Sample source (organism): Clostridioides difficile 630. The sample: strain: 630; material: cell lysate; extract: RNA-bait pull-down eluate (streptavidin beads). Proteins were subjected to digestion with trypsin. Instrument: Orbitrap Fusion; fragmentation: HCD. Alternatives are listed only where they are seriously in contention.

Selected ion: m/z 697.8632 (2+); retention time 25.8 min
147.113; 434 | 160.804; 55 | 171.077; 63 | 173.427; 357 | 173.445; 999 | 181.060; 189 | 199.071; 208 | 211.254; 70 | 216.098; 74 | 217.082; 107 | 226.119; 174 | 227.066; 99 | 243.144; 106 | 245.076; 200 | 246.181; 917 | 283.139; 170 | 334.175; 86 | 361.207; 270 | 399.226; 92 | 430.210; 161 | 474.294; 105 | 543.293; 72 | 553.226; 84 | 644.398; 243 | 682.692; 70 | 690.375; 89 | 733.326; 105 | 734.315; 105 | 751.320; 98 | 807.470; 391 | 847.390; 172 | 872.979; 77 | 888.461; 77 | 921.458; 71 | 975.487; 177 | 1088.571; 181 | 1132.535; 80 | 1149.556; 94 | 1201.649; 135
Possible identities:
1) EDTNKYGILDVK (very high)
Mods: none
Theoretical neutral mass: 1393.7089 Da
Error: +2.1 ppm
Bonds covered: 6 of 11
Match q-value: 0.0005
Protein match: UTP--glucose-1-phosphate uridylyltransferase (gtaB, Q183E9)
Residues: 166-177
Neutral mass: 1393.712 Da
Ions assigned: 246.181 = y2; 147.113 = y1; 361.207 = y3; 644.398 = y6; 245.076 = b2; 217.082 = a2; 243.144 = int(NK); 474.294 = y4; 227.066 = b2-H2O; 751.320 = b6; 399.226 = int(GILD); 334.175 = int(YGI); 216.098 = int(TN)